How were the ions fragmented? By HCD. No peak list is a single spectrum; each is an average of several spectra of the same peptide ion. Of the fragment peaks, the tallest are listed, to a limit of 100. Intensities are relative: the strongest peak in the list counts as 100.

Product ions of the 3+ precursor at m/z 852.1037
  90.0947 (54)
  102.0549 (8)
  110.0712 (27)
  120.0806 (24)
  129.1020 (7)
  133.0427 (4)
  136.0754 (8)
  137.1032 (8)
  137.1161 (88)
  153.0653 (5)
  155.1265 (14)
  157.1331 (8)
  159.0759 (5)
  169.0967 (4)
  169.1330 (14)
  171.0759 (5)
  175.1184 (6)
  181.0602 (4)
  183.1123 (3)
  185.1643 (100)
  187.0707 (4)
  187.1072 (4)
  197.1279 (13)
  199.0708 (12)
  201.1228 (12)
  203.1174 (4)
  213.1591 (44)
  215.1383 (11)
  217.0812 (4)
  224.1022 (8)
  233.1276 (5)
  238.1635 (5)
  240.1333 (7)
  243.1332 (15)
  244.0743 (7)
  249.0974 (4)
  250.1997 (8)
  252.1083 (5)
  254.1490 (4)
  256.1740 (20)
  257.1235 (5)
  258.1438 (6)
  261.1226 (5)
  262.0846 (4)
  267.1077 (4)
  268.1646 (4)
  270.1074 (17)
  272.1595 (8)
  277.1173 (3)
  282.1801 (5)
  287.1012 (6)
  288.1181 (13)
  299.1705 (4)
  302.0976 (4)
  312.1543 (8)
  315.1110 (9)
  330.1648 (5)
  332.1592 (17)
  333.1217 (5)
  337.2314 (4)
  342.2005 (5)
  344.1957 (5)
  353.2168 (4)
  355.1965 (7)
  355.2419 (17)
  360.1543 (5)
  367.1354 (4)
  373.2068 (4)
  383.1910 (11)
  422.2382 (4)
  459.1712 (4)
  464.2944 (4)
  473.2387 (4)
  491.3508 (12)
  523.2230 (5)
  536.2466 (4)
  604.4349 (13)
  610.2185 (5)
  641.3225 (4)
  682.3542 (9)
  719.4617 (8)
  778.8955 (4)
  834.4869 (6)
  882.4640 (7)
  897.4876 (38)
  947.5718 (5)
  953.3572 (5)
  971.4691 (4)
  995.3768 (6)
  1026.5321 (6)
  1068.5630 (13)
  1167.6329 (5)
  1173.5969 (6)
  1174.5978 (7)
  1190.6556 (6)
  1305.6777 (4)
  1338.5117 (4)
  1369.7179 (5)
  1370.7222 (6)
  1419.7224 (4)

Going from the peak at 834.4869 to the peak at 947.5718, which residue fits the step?
Observed difference: 113.0849. Matching residue: leucine or isoleucine (L/I). Residue mass: 113.0841.

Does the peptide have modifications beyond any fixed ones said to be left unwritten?
Yes. What should be reported: a heavy SILAC label on K21 and a heavy SILAC label on K24.

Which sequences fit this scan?
VLESAIANAEHNDGADIDDLK(+8)VTK(+8)
Confidence: 99%

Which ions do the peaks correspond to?
a2 (185.1643) | y1-18 (137.1161) | b2 (213.1591) | Imm-H (110.0712) | y2 (256.1740) | y3 (355.2419) | int(ESA-18) (270.1074) | y1 (155.1265) | y5 (604.4349) | int(ESA) (288.1181) | y4 (491.3508) | Imm-E (102.0549) | int(SAI) (272.1595) | y6 (719.4617) | int(LES-18) (312.1543) | int(NDG) (287.1012) | y7 (834.4869) | y11 (1190.6556) | b3 (342.2005) | y2-18 (238.1635) | int(LES) (330.1648) | y8 (947.5718) | int(ANA) (257.1235) | int(HND) (367.1354) | y13 (1419.7224) | int(DIDD) (459.1712) | y14^2 (778.8955) | y3-18 (337.2314) | y18^2 (971.4691) | int(IAN) (299.1705) | int(DLK(+8)V) (464.2944) | int(SAI-18) (254.1490) | y12 (1305.6777)